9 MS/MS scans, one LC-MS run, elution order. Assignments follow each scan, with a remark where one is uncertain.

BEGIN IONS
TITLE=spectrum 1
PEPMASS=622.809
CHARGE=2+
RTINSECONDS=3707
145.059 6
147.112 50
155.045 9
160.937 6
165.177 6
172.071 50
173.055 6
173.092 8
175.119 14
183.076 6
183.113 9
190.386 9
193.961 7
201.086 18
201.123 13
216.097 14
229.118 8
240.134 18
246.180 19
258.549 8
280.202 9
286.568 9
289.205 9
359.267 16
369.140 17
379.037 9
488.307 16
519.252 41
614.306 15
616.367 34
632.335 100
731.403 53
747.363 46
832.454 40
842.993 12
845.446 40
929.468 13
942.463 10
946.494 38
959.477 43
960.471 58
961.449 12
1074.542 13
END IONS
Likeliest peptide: GNLDNN[Deamidated]QELVK
Conf.: strong, 85%
Runners-up: GNLDN[Deamidated]NQELVK (very weak, 15%)
The peaks do not settle the modification site.
Elemental formula: C51H85N15O21 | Calculated monoisotopic mass: 1243.6044 Da | Explained intensity: 40% | Bond coverage: 9 of 10 | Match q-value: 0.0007 | Source protein: Isocitrate dehydrogenase [NADP] (B9G79_01070, A0A1Z3N448) | Location: 343-353 | Taxon: Bdellovibrio bacteriovorus
Explained peaks, taking the likeliest candidate: [(147.112, "y1+"), (246.180, "y2+"), (359.267, "y3+"), (488.307, "y4+"), (616.367, "y5+"), (731.403, "y6+"), (845.446, "y7+"), (960.471, "y8+"), (172.071, "b2+"), (942.463, "y8-H2O+"), (155.045, "b2-NH3+"), (614.306, "precursor-NH3++")]

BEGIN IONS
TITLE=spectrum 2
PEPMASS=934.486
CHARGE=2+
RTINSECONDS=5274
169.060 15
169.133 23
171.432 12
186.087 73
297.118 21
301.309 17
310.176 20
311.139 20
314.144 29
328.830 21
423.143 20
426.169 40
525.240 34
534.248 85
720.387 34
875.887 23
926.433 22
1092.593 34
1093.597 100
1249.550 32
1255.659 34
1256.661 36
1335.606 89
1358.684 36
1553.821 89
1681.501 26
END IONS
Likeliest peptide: GQQPVTYGTLTTAASTAAK at M+2
Conf.: strong, 90%
Runners-up: none found
Elemental formula: C80H132N22O29 | Calculated monoisotopic mass: 1864.9531 Da | Explained intensity: 38% | Bond coverage: 5 of 18 | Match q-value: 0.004 | Source protein: N-methylhydantoinase B (hyuB, Q6MP11) | Location: 34-52 | Taxon: Bdellovibrio bacteriovorus
Explained peaks: [(720.387, "y8+"), (1092.593, "y12+"), (1255.659, "y13+"), (186.087, "b2+"), (314.144, "b3+"), (169.060, "b2-NH3+"), (297.118, "b3-NH3+"), (1093.597, "y12+ M+1"), (1256.661, "y13+ M+1")]

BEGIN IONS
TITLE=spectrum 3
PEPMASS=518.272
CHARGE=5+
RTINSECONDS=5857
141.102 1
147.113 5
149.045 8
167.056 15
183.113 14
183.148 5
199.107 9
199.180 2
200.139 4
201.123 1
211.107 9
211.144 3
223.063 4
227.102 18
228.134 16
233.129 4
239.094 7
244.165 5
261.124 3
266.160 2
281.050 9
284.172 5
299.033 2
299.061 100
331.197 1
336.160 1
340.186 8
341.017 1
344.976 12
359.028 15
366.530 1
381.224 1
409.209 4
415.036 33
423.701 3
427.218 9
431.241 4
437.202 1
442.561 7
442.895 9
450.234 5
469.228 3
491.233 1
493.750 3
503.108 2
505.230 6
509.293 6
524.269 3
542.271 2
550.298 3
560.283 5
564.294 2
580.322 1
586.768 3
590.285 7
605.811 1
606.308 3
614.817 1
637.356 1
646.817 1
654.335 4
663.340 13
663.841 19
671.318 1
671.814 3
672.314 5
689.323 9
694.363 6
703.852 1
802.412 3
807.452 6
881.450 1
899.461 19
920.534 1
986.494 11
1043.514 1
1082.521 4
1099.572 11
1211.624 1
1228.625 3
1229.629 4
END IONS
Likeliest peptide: YPPVHYHDYLGLNPLLNAQHPK at M+1
Conf.: strong, 90%
Runners-up: none found
Elemental formula: C122H176N32O31 | Calculated monoisotopic mass: 2585.3179 Da | Explained intensity: 10% | Bond coverage: 11 of 21 | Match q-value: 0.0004 | Source protein: Tryptophan 2,3-dioxygenase (kynA, Q6MM37) | Location: 3-24 | Taxon: Bdellovibrio bacteriovorus
Explained peaks: [(147.113, "y1+"), (244.165, "y2+"), (381.224, "y3+"), (580.322, "y5+"), (694.363, "y6+"), (807.452, "y7+"), (920.534, "y8+"), (261.124, "b2+"), (505.230, "b8++"), (586.768, "b9++"), (671.814, "b11++"), (881.450, "b15-H2O++"), (1211.624, "b21-H2O++"), (233.129, "a2+"), (672.314, "b11++ M+1")]

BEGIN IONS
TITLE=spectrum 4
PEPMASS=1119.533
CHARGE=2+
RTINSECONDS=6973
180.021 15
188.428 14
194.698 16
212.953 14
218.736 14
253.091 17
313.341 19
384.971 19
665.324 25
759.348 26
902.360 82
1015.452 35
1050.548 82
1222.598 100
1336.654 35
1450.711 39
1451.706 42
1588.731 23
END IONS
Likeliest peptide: INDSYGHDIGDFVLQEC[Carbamidomethyl]VR at M+1
Conf.: weak, 60%
Runners-up: another sequence or form (weak, 40%)
Explained peaks: [(1050.548, "y8+"), (1222.598, "y10+"), (1450.711, "y12+"), (1015.452, "b9+"), (1451.706, "y12+ M+1")]

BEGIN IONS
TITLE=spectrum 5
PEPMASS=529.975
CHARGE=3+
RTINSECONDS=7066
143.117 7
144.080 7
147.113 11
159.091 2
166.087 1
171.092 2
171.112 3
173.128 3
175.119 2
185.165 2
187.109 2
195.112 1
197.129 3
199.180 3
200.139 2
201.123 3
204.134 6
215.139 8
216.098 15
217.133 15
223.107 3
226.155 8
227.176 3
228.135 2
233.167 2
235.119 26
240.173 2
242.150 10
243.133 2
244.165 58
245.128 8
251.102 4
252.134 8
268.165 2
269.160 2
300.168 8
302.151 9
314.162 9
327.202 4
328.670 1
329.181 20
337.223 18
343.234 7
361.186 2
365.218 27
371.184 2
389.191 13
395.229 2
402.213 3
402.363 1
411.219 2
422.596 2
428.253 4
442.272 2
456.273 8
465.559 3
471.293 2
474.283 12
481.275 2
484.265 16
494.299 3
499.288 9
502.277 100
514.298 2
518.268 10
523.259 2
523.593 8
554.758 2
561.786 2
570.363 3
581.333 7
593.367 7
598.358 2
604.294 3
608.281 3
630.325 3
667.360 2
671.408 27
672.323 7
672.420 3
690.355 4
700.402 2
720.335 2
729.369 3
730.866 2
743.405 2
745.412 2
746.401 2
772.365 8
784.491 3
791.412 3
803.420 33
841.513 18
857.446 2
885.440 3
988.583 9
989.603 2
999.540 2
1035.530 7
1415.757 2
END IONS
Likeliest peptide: HPPGIPFGITNLVPK at M+1
Conf.: very strong, 99%
Runners-up: none found
Elemental formula: C76H119N19O18 | Calculated monoisotopic mass: 1585.8980 Da | Explained intensity: 70% | Bond coverage: 11 of 14 | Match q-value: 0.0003
Explained peaks: [(147.113, "y1+"), (244.165, "y2+"), (343.234, "y3+"), (570.363, "y5+"), (671.408, "y6+"), (784.491, "y7+"), (841.513, "y8+"), (988.583, "y9+"), (235.119, "b2+"), (389.191, "b4+"), (502.277, "b5+"), (300.168, "b6++"), (746.401, "b7+"), (803.420, "b8+"), (402.213, "b8++"), (226.155, "y2-H2O+"), (327.202, "y6-H2O++"), (314.162, "b3-H2O+"), (371.184, "b4-H2O+"), (484.265, "b5-H2O+"), (999.540, "b10-H2O+"), (474.283, "a5+"), (143.117, "internal-GI-CO"), (171.112, "internal-GI"), (195.112, "internal-PP"), (197.129, "internal-VP"), (200.139, "internal-NL-CO"), (215.139, "internal-IT"), (216.098, "internal-TN"), (217.133, "internal-PF-CO"), (228.135, "internal-NL"), (245.128, "internal-PF"), (252.134, "internal-PPG"), (268.165, "internal-PGI"), (302.151, "internal-PFG"), (329.181, "internal-ITN"), (365.218, "internal-PPGI"), (428.253, "internal-TNLV"), (630.325, "internal-PFGITN")]

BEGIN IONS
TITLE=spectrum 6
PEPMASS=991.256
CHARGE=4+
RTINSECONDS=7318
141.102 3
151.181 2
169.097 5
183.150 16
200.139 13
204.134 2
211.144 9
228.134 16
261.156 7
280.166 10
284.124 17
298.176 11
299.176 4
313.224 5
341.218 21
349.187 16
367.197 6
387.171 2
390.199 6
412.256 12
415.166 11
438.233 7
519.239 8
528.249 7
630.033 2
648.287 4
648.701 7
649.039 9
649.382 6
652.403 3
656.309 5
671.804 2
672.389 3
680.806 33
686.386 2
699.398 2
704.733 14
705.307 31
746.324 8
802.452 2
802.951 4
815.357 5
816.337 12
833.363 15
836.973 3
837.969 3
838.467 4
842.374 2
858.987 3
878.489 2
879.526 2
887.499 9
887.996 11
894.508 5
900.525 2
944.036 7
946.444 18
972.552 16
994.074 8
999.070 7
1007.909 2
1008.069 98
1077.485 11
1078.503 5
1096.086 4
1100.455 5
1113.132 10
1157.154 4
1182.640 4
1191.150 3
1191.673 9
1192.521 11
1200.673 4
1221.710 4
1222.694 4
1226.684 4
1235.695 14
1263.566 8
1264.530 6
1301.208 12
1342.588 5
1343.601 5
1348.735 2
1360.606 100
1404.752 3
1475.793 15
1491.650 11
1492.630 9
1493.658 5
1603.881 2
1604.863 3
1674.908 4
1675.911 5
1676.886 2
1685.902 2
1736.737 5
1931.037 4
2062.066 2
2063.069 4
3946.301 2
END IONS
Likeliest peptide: NLLAKPELGPIRPGSETLGAPISSAMPADMLQGEEEGGK at M+1
Conf.: very strong, 99%
Runners-up: none found
Elemental formula: C170H282N46O58S2 | Calculated monoisotopic mass: 3959.9973 Da | Explained intensity: 78% | Bond coverage: 24 of 38 | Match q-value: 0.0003 | Source protein: Uncharacterized protein (B9G79_13240, A0A1Z3NAG6) | Location: 171-209 | Taxon: Bdellovibrio bacteriovorus
Explained peaks: [(204.134, "y2+"), (261.156, "y3+"), (390.199, "y4+"), (519.239, "y5+"), (648.287, "y6+"), (705.307, "y7+"), (833.363, "y8+"), (946.444, "y9+"), (1077.485, "y10+"), (1192.521, "y11+"), (1263.566, "y12+"), (1360.606, "y13+"), (680.806, "y13++"), (1491.650, "y14+"), (746.324, "y14++"), (1736.737, "y17+"), (228.134, "b2+"), (341.218, "b3+"), (412.256, "b4+"), (879.526, "b8+"), (836.973, "b16++"), (887.499, "b17++"), (944.036, "b18++"), (972.552, "b19++"), (648.701, "b19+++"), (1008.069, "b20++"), (672.389, "b20+++"), (704.733, "b21+++"), (1113.132, "b22++"), (1235.695, "b25++"), (1301.208, "b26++"), (815.357, "y8-H2O+"), (816.337, "y8-NH3+"), (1342.588, "y13-H2O+"), (671.804, "y13-H2O++"), (878.489, "b17-H2O++"), (999.070, "b20-H2O++"), (1191.150, "b24-H2O++"), (1226.684, "b25-H2O++"), (200.139, "a2+"), (313.224, "a3+"), (141.102, "internal-AP-CO"), (169.097, "internal-AP"), (183.150, "internal-PI-CO"), (211.144, "internal-PI"), (280.166, "internal-PIS-H2O"), (284.124, "internal-PAD"), (298.176, "internal-PIS"), (387.171, "internal-SAMP"), (415.166, "internal-MPAD"), (528.249, "internal-PADML"), (656.309, "internal-PADMLQ"), (649.039, "b19+++ M+1"), (887.996, "b17++ M+1"), (1343.601, "y13-H2O+ M+1")]

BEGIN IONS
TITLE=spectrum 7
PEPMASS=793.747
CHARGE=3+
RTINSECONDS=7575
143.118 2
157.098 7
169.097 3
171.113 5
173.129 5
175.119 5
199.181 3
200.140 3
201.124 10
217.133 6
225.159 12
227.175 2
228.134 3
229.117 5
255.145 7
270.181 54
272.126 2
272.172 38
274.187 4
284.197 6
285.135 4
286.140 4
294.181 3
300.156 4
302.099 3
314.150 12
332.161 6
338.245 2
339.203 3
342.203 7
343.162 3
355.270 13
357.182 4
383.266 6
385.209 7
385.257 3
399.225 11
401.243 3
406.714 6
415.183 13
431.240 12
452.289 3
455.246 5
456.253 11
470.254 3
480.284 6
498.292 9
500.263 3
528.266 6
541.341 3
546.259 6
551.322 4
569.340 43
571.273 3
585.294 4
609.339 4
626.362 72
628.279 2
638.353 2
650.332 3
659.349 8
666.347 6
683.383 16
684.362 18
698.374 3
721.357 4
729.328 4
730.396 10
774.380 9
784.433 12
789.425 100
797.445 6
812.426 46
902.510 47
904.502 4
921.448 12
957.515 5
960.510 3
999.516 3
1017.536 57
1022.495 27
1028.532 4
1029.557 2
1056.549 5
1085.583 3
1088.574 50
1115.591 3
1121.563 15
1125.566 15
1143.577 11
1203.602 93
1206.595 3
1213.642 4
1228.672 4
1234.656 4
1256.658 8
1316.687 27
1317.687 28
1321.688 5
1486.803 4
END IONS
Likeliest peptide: RAEVLNEPFSLVTFDIDHFK at M+2
Conf.: very strong, 99%
Runners-up: none found
Elemental formula: C110H165N27O32 | Calculated monoisotopic mass: 2376.2114 Da | Explained intensity: 28% | Bond coverage: 16 of 19 | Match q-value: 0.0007 | Source protein: diguanylate cyclase (B9G79_14755, A0A1Z3NB86) | Location: 171-190 | Taxon: Bdellovibrio bacteriovorus
Explained peaks: [(294.181, "y2+"), (431.240, "y3+"), (546.259, "y4+"), (659.349, "y5+"), (774.380, "y6+"), (921.448, "y7+"), (1022.495, "y8+"), (1121.563, "y9+"), (1234.656, "y10+"), (1321.688, "y11+"), (357.182, "b3+"), (456.253, "b4+"), (569.340, "b5+"), (683.383, "b6+"), (812.426, "b7+"), (406.714, "b7++"), (455.246, "b8++"), (1056.549, "b9+"), (1143.577, "b10+"), (1256.658, "b11+"), (551.322, "b5-H2O+"), (666.347, "b6-NH3+"), (1125.566, "b10-H2O+"), (784.433, "a7+"), (1115.591, "a10+"), (1228.672, "a11+"), (300.156, "internal-AEV"), (314.150, "internal-PFS-H2O"), (332.161, "internal-PFS"), (342.203, "internal-EVL"), (401.243, "internal-SLVT")]

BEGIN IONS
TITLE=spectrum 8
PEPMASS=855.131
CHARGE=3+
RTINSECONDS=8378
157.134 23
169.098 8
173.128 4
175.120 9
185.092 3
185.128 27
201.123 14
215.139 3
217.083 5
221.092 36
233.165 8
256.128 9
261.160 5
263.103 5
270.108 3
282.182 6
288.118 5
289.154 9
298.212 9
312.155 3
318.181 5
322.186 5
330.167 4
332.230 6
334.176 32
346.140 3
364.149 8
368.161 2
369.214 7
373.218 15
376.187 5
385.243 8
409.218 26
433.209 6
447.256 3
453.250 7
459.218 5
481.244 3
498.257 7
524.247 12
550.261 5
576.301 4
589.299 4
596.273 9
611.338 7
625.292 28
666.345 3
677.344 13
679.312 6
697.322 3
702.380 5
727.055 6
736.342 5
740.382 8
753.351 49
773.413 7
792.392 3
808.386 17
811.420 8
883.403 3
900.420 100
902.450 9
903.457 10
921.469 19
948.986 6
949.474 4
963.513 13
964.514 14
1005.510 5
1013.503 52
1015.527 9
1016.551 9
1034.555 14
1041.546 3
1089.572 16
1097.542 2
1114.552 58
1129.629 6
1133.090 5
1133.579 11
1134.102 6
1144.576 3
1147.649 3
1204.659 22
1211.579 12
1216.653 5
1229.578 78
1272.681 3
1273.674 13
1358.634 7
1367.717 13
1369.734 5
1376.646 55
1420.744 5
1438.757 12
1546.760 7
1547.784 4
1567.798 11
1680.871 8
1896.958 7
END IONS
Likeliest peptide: ALISPALSELEAYGLILMTEDGKK at M+1
Conf.: very strong, 99%
Runners-up: none found
Elemental formula: C115H192N26O37S | Calculated monoisotopic mass: 2561.3662 Da | Explained intensity: 30% | Bond coverage: 17 of 23 | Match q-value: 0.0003 | Source protein: Uncharacterized protein (B9G79_13970, A0A1Z3NAV0) | Location: 68-91 | Taxon: Bdellovibrio bacteriovorus
Explained peaks: [(332.230, "y3+"), (447.256, "y4+"), (576.301, "y5+"), (677.344, "y6+"), (808.386, "y7+"), (921.469, "y8+"), (1034.555, "y9+"), (1147.649, "y10+"), (1204.659, "y11+"), (1367.717, "y12+"), (1438.757, "y13+"), (1567.798, "y14+"), (1680.871, "y15+"), (1896.958, "y17+"), (948.986, "y17++"), (1089.572, "y20++"), (1133.090, "y21++"), (185.128, "b2+"), (298.212, "b3+"), (385.243, "b4+"), (330.167, "y6-H2O++"), (903.457, "y8-H2O+"), (1016.551, "y9-H2O+"), (1129.629, "y10-H2O+"), (1420.744, "y13-H2O+"), (157.134, "a2+"), (256.128, "internal-SPA"), (282.182, "internal-PAL"), (334.176, "internal-YGL"), (346.140, "internal-EAY-H2O"), (364.149, "internal-EAY"), (369.214, "internal-ISPA"), (498.257, "internal-PALSE"), (611.338, "internal-PALSEL")]

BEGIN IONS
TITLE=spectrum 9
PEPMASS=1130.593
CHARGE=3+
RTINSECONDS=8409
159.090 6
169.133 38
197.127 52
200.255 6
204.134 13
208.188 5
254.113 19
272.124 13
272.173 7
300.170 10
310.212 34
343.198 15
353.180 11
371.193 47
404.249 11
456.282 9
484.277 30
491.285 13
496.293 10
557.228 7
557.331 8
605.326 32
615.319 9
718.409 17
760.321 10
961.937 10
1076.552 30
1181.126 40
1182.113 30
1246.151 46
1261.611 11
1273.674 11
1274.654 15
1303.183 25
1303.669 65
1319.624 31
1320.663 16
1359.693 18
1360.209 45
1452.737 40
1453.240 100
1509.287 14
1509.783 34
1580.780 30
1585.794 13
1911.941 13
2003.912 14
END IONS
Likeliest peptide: SSPVIWIDEPLPVRVDNVFDDYILNSSIGK at M+2
Conf.: moderate, 70%
Runners-up: SSPVIWIDEPLPVRVDN[Deamidated]VFDDYILNSSIGK at M+1 (very weak, 15%)
A deamidated peptide is hard to tell from a heavier isotope of the unmodified one.
Source protein: tRNA 2-selenouridine synthase (selU, Q6MK43) | Location: 241-270 | Taxon: Bdellovibrio bacteriovorus
Explained peaks, taking the likeliest candidate: [(204.134, "y2+"), (404.249, "y4+"), (491.285, "y5+"), (605.326, "y6+"), (718.409, "y7+"), (1181.126, "y21++"), (1359.693, "y24++"), (1452.737, "y25++"), (1509.287, "y26++"), (272.124, "b3+"), (371.193, "b4+"), (484.277, "b5+"), (254.113, "b3-H2O+"), (353.180, "b4-H2O+"), (343.198, "a4+"), (456.282, "a5+"), (310.212, "internal-PVI"), (496.293, "internal-PVIW"), (159.090, "imm. W"), (1453.240, "y25++ M+1"), (1509.783, "y26++ M+1")]

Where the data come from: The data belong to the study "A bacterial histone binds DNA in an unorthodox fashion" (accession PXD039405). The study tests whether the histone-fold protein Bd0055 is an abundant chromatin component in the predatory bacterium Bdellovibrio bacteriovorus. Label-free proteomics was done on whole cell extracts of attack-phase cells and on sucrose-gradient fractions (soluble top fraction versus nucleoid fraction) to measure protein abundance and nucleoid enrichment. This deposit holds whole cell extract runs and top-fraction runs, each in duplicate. Experimental condition: organism: Bdellovibrio bacteriovorus; material: cells; extract: whole cell extract; method: Q Exactive, HCD, 120 min gradient. Peptides were produced with trypsin as the protease. Which fragmentation method? HCD.